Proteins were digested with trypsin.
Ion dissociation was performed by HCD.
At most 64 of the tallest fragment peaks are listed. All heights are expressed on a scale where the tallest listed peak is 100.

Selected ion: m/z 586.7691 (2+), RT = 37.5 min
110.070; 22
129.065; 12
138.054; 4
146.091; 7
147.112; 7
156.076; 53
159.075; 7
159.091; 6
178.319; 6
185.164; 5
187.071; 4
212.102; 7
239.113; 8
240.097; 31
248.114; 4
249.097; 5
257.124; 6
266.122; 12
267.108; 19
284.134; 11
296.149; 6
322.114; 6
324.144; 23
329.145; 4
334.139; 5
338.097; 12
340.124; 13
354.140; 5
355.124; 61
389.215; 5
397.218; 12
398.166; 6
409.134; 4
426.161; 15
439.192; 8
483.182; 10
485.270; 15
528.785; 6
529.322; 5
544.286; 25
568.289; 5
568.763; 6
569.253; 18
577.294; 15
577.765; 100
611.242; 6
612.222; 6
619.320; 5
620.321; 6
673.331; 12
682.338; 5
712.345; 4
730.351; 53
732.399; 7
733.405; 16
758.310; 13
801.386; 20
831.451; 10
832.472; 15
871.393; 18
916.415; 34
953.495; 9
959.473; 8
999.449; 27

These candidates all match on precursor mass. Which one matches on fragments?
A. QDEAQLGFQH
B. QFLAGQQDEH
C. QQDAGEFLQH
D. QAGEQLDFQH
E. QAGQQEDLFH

QQDAGEFLQH (C).

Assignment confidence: 0.99
Annotation: 577.765 -> prec-H2O^2, 355.124 -> b3-NH3, 730.351 -> y6, 156.076 -> y1, 916.415 -> y8, 240.097 -> b2-NH3, 999.449 -> b9-H2O, 544.286 -> y4, 110.070 -> Imm-H, 801.386 -> y7, 267.108 -> y2-NH3, 871.393 -> b8-H2O, 426.161 -> b4-NH3, 758.310 -> b7-H2O, 673.331 -> y5, 266.122 -> y2-H2O, 129.065 -> AG internal, 397.218 -> y3, 284.134 -> y2, 483.182 -> b5-NH3, 239.113 -> b2-H2O, 159.075 -> DA-CO internal, 257.124 -> b2, 611.242 -> b6-H2O, 612.222 -> b6-NH3, 389.215 -> FLQ internal, 354.140 -> b3-H2O, 334.139 -> GEF internal, 712.345 -> y6-H2O, 187.071 -> DA internal